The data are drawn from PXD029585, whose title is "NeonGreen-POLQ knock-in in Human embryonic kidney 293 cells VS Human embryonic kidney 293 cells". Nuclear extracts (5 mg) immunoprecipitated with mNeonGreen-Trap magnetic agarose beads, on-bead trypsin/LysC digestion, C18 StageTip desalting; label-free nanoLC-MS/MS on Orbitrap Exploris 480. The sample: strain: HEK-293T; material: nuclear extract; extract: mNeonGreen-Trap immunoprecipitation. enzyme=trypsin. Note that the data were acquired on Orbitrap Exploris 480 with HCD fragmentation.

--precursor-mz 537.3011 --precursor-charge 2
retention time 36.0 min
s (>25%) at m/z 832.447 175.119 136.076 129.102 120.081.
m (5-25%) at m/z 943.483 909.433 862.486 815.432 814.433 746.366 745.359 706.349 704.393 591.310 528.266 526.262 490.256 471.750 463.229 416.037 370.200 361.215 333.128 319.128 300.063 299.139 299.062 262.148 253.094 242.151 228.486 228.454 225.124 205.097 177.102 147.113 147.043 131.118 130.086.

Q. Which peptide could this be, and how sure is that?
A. LQQLTEVSR
Estimated confidence: almost certain
Could also be: n/a

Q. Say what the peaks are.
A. {"y1": 175.119, "b2-NH3": 225.124, "b2": 242.151, "y2": 262.148, "y3": 361.215, "y8-H2O++": 471.750, "y4": 490.256, "y5": 591.310, "y6": 704.393, "y7-H2O": 814.433, "y7-NH3": 815.432, "y7": 832.447, "y8-NH3": 943.483}

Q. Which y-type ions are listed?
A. y1, y2, y3, y4, y5, y6 and y7.

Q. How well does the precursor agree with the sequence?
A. Compared with the calculated m/z (537.3011), the error amounts to 0.0 ppm.

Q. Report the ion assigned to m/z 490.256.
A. It is y4 at m/z 490.256: the last 4 residues (EVSR), charge 1+.